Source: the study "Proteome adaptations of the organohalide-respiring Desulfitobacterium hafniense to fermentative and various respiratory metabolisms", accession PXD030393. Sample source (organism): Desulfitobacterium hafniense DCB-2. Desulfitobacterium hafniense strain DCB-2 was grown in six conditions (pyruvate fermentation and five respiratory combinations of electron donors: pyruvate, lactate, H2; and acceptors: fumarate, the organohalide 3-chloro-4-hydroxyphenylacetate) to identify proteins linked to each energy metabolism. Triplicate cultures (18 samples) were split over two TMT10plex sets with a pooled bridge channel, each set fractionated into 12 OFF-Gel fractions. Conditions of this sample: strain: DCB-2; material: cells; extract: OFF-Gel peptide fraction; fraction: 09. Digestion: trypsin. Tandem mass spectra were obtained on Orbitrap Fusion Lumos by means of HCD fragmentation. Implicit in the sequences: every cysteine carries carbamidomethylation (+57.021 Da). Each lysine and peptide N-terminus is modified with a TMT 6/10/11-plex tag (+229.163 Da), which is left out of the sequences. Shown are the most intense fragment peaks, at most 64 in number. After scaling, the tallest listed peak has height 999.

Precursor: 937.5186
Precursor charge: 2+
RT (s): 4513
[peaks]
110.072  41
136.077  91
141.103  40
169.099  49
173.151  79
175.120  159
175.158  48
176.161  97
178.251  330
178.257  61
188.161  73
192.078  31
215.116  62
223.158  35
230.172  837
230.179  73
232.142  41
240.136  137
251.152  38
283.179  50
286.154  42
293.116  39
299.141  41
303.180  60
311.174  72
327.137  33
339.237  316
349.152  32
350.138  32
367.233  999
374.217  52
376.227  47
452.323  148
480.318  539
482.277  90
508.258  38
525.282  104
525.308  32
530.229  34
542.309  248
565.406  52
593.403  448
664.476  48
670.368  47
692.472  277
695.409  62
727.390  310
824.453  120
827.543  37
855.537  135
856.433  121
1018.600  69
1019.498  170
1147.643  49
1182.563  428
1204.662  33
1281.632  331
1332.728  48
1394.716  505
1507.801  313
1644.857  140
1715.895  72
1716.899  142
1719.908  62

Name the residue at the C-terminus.
Arginine (R)

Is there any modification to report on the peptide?
Nope.

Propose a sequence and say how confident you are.
HILVYYEGQPAAAGR
Est. probability: 0.99

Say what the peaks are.
175.120: y1, 232.142: y2, 303.180: y3, 374.217: y4, 542.309: y6, 670.368: y7, 727.390: y8, 856.433: y9, 1019.498: y10, 1182.563: y11, 1281.632: y12, 1394.716: y13, 1507.801: y14, 367.233: b1, 480.318: b2, 593.403: b3, 692.472: b4, 855.537: b5, 1018.600: b6, 1147.643: b7, 1204.662: b8, 1332.728: b9, 215.116: y2-NH3, 286.154: y3-NH3, 525.282: y6-NH3, 339.237: a1, 452.323: a2, 565.406: a3, 664.476: a4, 827.543: a5, 141.103: int. PA-CO, 169.099: int. PA, 240.136: int. PAA, 293.116: int. YE, 299.141: int. YY-CO, 311.174: int. PAAA, 327.137: int. YY, 350.138: int. YEG, 376.227: int. LVY, 110.072: immonium H, 136.077: immonium Y, 230.172: tag ion

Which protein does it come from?
GCN5-related N-acetyltransferase (Dhaf_3245, B8G1L1), residues 46 to 60.

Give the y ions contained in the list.
y1, y2, y3, y4, y6, y7, y8, y9, y10, y11, y12, y13 and y14.

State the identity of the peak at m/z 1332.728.
It is b9 at m/z 1332.728: the first 9 residues (HILVYYEGQ), charge 1+.